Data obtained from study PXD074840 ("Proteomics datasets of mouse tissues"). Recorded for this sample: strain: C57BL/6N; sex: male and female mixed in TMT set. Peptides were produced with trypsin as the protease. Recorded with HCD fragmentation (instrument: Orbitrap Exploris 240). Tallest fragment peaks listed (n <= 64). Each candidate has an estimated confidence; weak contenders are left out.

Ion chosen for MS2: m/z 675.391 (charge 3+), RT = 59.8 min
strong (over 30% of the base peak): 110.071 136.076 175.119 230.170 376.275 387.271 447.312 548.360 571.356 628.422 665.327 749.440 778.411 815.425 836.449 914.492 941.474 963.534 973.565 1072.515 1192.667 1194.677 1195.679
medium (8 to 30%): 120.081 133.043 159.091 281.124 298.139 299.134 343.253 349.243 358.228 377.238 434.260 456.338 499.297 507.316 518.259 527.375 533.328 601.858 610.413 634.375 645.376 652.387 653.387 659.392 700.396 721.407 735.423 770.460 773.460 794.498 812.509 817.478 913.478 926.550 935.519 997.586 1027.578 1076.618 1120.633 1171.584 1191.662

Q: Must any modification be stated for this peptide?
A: Yes. Modification entry: a TMT 6/10/11-plex tag on the N-terminus.

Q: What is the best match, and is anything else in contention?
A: (tmt)-LIATPSNALVDEPVSIR
Est. probability: 99%

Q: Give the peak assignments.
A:
- y1+, 175.119
- y5+, 571.356
- y6+, 700.396
- y7+, 815.425
- y8+, 914.492
- y9+, 1027.578
- b1+, 343.253
- b2+, 456.338
- b3+, 527.375
- b4+, 628.422
- b6+, 812.509
- b7+, 926.550
- b8+, 997.586
- b4-H2O+, 610.413
- b6-H2O+, 794.498
- cleaved tag, 230.170

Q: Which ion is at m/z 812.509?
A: Assignment for m/z 812.509: b6+, i.e. the first 6 residues (LIATPS), charge 1+.